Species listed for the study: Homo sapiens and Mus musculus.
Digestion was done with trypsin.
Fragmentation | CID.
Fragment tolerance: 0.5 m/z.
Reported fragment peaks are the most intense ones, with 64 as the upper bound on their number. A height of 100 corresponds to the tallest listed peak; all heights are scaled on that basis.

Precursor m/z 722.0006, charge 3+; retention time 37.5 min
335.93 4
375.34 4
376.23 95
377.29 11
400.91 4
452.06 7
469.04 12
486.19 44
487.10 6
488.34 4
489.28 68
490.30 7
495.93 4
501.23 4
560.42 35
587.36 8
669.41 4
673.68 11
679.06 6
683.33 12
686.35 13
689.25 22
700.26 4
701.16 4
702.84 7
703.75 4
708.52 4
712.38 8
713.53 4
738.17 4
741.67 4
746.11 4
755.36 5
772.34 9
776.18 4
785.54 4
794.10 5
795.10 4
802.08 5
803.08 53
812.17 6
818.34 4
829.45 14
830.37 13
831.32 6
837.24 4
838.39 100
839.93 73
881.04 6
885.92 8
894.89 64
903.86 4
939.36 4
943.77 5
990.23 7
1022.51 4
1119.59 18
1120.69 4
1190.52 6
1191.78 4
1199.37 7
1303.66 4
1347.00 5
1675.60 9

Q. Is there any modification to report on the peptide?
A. Yes. Modification entry: a TMT 6/10/11-plex tag on K17.

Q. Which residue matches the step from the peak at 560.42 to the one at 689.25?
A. Taking the difference yields 128.83, in agreement with glutamate (E), residue mass 129.04.

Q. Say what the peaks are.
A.
ion	m/z
y1+	376.23
y1+ 13C	377.29
b5-NH3+	469.04
b5+	486.19
b5+ 13C	487.10
y2+	489.28
y2+ 13C	490.30
y3+	560.42
y9++	669.41
b12++	673.68
y4+	689.25
b7+	712.38
b7+ 13C	713.53
b13++	738.17
b14++	803.08
y5+	818.34
b15-H2O++	829.45
b15++	838.39
y12++	839.93
b16-H2O++	885.92
b16++	894.89
y14++	903.86
b11+	1199.37
b15+	1675.60

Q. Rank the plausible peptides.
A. NENGAPEDEENFEEAIK(tmt) - 0.99

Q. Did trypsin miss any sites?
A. Count: 0.

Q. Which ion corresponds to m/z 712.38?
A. What appears at m/z 712.38 is b7+, namely the first 7 residues (NENGAPE), charge 1+.

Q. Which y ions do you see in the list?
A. y1, y2, y3, y4, y5, y9, y12 and y14.